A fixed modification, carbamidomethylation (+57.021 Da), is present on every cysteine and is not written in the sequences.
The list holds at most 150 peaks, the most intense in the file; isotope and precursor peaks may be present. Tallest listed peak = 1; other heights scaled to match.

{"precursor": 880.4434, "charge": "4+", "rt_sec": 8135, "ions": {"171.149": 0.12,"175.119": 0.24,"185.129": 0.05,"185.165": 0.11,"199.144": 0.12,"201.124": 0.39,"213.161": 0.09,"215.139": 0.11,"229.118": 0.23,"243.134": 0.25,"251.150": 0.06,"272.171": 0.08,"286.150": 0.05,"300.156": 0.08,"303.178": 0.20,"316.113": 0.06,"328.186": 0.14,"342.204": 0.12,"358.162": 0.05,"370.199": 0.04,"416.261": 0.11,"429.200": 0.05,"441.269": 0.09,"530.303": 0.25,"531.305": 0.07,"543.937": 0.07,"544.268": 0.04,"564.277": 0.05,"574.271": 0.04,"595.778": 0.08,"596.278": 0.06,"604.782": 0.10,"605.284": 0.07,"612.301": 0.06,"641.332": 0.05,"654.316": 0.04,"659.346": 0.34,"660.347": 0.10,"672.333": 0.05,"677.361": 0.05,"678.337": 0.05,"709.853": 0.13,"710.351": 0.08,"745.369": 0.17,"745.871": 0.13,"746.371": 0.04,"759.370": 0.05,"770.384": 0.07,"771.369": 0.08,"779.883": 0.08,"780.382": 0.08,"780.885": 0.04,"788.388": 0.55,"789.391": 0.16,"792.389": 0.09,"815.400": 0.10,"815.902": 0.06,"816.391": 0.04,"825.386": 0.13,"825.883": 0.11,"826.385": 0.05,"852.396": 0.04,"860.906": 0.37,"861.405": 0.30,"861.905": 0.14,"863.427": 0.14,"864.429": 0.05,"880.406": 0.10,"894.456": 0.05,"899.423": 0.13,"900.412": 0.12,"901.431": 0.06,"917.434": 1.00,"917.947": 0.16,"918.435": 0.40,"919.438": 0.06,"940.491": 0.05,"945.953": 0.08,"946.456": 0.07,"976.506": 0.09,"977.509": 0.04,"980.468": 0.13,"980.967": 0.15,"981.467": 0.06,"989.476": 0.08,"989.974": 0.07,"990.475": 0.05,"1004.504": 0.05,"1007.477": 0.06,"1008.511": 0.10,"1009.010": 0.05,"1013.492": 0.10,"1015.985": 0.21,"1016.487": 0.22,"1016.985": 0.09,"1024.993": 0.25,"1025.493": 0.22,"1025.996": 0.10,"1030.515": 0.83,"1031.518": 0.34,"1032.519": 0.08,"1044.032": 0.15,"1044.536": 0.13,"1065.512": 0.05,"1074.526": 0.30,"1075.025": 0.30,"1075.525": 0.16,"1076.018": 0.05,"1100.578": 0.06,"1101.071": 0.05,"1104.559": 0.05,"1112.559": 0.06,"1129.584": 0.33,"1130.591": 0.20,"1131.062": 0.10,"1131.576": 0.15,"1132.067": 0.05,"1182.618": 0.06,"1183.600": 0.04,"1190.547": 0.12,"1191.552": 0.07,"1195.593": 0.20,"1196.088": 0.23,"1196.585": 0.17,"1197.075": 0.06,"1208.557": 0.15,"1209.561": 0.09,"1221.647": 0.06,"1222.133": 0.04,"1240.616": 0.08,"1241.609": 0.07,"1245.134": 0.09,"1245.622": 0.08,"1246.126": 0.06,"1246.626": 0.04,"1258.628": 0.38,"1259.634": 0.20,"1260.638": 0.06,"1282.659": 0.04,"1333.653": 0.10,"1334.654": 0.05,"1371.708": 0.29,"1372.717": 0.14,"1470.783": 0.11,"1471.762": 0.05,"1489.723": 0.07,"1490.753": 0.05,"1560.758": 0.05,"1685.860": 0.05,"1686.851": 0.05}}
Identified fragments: 175.119 is y1 +R | 303.178 is y2 +Q | 416.261 is y3 +L | 530.303 is y4 +N | 659.346 is y5 +E | 788.388 is y6 +E | 917.434 is y7 +E | 1030.515 is y8 +I | 1129.584 is y9 +V | 1258.628 is y10 +E | 1371.708 is y11 +L | 1470.783 is y12 +V | 1685.860 is y15 +GSA | 251.150 is b2 +HL | 672.333 is b5 +HHF | 759.370 is b6 +S | 1007.477 is b8 +TF | 1208.557 is b11 +GGS | 604.782 is b11^2 | 709.853 is b13^2 +PL | 1489.723 is b14 +A | 745.369 is b14^2 | 825.386 is b15^2 +C | 860.906 is b16^2 +A | 574.271 is b16^3 | 945.953 is b18^2 +IG | 989.476 is b19^2 +S | 1024.993 is b20^2 +A | 1074.526 is b21^2 +V | 1131.062 is b22^2 +L | 1195.593 is b23^2 +E | 1245.134 is b24^2 +V | 286.150 is y2-17 | 641.332 is y5-18 | 770.384 is y6-18 | 771.369 is y6-17 | 899.423 is y7-18 | 900.412 is y7-17 | 1013.492 is y8-17 | 1112.559 is y9-17 | 1240.616 is y10-18 | 677.361 is y11-18^2 | 370.199 is b3-18 | 654.316 is b5-18 | 1190.547 is b11-18 | 595.778 is b11-18^2 | 816.391 is b15-18^2 | 980.468 is b19-18^2 | 1015.985 is b20-18^2 | 1065.512 is b21-18^2 | 185.129 is internal-LA | 185.165 is internal-VL-28 | 201.124 is internal-EV-28 | 213.161 is internal-VL | 215.139 is internal-LE-28 | 229.118 is internal-EV | 243.134 is internal-LE | 342.204 is internal-VLE | 531.305 is y4 M+1 | 596.278 is b11-18^2 M+1 | 605.284 is b11^2 M+1 | 660.347 is y5 M+1 | 710.351 is b13^2 M+1 | 745.871 is b14^2 M+1 | 746.371 is b14^2 M+2 | 789.391 is y6 M+1 | 825.883 is b15^2 M+1 | 826.385 is b15^2 M+2 | 861.405 is b16^2 M+1 | 861.905 is b16^2 M+2 | 918.435 is y7 M+1 | 919.438 is y7 M+2 | 946.456 is b18^2 M+1 | 980.967 is b19-18^2 M+1 | 981.467 is b19-18^2 M+2 | 989.974 is b19^2 M+1 | 990.475 is b19^2 M+2 | 1016.487 is b20-18^2 M+1 | 1016.985 is b20-18^2 M+2 | 1025.493 is b20^2 M+1 | 1025.996 is b20^2 M+2 | 1031.518 is y8 M+1 | 1032.519 is y8 M+2 | 1075.025 is b21^2 M+1 | 1075.525 is b21^2 M+2 | 1076.018 is b21^2 M+3 | 1130.591 is y9 M+1 | 1191.552 is b11-18 M+1 | 1196.088 is b23^2 M+1 | 1196.585 is b23^2 M+2 | 1209.561 is b11 M+1 | 1241.609 is y10-18 M+1 | 1259.634 is y10 M+1 | 1260.638 is y10 M+2 | 1372.717 is y11 M+1 | 1686.851 is y15 M+1
Match: HLHHFSTFGGSPLACAIGSAVLEVIEEENLQR (prob. 99%)
PTMs: only the fixed ones
Calculated monoisotopic mass: 3517.7412 Da
Precursor mass error: +0.9 ppm
Bond coverage: 24 of 31
Organism: Rattus norvegicus
Observed mass: 3517.744 Da
Residues the ladder does not order: H1-L2, H3-F5, T7-F8, G9-S11, P12-L13
Probably co-isolated: VVELLADIVQNISLEDSQIEKER, 3+, precursor 880.81. Ions: 199.144 is b2 | 328.186 is b3 | 441.269 is b4 | 1004.504 is y8 | 1246.626 is y10 | 1333.653 is y11

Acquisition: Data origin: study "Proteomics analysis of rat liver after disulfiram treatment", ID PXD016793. Organism: Rattus norvegicus. The sample: strain: Sprague-Dawley; material: liver; treatment: disulfiram; dose: 100 mg/kg body weight; medium: standard diet; time: 12 weeks. Digested with trypsin. Which instrument and fragmentation? Q Exactive and HCD.